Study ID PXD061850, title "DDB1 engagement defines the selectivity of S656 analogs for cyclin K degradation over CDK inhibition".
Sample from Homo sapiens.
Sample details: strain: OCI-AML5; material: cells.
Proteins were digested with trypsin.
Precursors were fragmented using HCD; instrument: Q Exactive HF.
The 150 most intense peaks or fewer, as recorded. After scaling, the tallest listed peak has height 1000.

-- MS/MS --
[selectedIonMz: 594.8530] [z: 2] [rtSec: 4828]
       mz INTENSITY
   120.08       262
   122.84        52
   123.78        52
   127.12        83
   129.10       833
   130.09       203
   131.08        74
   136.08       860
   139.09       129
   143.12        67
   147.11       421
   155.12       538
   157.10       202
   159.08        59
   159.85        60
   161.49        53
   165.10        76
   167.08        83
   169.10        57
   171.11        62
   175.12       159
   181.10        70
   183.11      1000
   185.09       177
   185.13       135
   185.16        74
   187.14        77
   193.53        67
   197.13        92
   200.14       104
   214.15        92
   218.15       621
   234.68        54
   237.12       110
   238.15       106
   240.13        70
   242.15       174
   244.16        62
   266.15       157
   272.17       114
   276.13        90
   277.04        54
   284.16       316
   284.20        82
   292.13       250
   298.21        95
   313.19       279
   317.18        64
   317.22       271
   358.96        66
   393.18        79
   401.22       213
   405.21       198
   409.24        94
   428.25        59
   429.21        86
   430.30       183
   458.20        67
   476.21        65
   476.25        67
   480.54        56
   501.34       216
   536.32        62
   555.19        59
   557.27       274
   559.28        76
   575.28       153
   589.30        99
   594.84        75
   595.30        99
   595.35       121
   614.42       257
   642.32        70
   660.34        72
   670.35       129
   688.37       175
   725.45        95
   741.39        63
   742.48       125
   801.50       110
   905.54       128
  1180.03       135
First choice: (+26)-VGTYQLAIVAK (good, 90%)
PTMs: an acetaldehyde adduct on the N-terminus
Calculated monoisotopic mass: 1187.6914 Da
Error: +0.0 ppm
Explained intensity: 69%
Cleavages seen: 9 of 10
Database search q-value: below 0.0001
Source protein: Methylthioribose-1-phosphate isomerase (MRI1, Q9BV20)
Position in protein: 260-270
Taxon: Homo sapiens
Order not shown by the fragments: V1-G2
Peaks accounted for:
129.10 y1-H2O
130.09 y1-NH3
131.08 GT-CO internal
136.08 imm(Y)
143.12 VA-CO internal
147.11 y1
155.12 a2
159.08 GT internal
165.10 b2-H2O
171.11 VA internal
183.11 b2
185.13 LA internal
200.14 y2-H2O
214.15 QL-CO internal
218.15 y2
242.15 QL internal
266.15 b3-H2O
284.16 b3
284.20 AIV internal
292.13 YQ internal
298.21 LAI internal
313.19 QLA internal
317.22 y3
393.18 TYQ internal
405.21 YQL internal
429.21 b4-H2O
430.30 y4
476.25 YQLA internal
501.34 y5
557.27 b5-H2O
575.28 b5
614.42 y6
670.35 b6-H2O
688.37 b6
725.45 y7-NH3
741.39 b7-H2O
742.48 y7
905.54 y8